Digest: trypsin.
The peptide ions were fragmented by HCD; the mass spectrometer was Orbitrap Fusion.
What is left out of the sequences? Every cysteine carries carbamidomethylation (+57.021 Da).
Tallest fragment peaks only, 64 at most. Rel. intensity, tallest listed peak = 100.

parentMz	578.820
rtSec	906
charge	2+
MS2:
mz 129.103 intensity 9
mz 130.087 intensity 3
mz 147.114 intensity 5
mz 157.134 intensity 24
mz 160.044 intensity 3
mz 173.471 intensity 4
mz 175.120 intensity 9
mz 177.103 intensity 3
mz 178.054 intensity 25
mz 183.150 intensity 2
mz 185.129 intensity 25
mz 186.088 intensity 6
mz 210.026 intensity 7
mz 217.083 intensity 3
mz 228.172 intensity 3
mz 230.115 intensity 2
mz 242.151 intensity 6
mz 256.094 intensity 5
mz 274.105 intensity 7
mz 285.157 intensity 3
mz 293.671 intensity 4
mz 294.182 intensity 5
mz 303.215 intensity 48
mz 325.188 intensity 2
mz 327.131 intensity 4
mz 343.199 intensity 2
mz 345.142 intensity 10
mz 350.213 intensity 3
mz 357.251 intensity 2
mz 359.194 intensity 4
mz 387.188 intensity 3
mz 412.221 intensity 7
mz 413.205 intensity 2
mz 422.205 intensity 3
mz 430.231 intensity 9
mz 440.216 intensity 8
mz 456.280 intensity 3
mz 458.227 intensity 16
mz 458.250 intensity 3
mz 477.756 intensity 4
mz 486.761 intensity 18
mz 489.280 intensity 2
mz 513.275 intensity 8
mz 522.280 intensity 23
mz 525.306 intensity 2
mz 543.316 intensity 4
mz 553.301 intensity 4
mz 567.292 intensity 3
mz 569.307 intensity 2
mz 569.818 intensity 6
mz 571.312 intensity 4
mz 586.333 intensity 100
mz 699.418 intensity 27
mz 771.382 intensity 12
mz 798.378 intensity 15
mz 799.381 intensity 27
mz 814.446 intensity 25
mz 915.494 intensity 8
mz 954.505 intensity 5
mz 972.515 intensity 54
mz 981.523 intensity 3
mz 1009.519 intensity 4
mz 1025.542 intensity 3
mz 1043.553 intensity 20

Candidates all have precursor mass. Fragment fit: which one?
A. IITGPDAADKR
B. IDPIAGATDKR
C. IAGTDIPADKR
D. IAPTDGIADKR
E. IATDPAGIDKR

C, i.e. IAGTDIPADKR. Count of matched b and y ions: 5 for A, 4 for B, 19 for C, 8 for D and 7 for E.

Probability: 0.99
What each peak is: 157.134 = a2, 175.120 = y1, 185.129 = b2, 217.083 = internal TD, 230.115 = internal AGT, 242.151 = b3, 256.094 = internal GTD-H2O, 274.105 = internal GTD, 285.157 = y5-NH3²⁺, 293.671 = y5²⁺, 303.215 = y2, 325.188 = b4-H2O, 343.199 = b4, 345.142 = internal AGTD, 350.213 = y6²⁺, 387.188 = internal GTDI, 412.221 = internal PADK, 430.231 = a5, 440.216 = b5-H2O, 458.227 = b5, 458.250 = y8²⁺, 477.756 = y9-H2O²⁺, 486.761 = y9²⁺, 489.280 = y4, 513.275 = y10-H2O²⁺, 522.280 = y10²⁺, 543.316 = a6, 553.301 = b6-H2O, 569.307 = y5-NH3, 569.818 = precursor-H2O²⁺, 571.312 = b6, 586.333 = y5, 699.418 = y6, 814.446 = y7, 915.494 = y8, 954.505 = y9-H2O, 972.515 = y9, 1025.542 = y10-H2O, 1043.553 = y10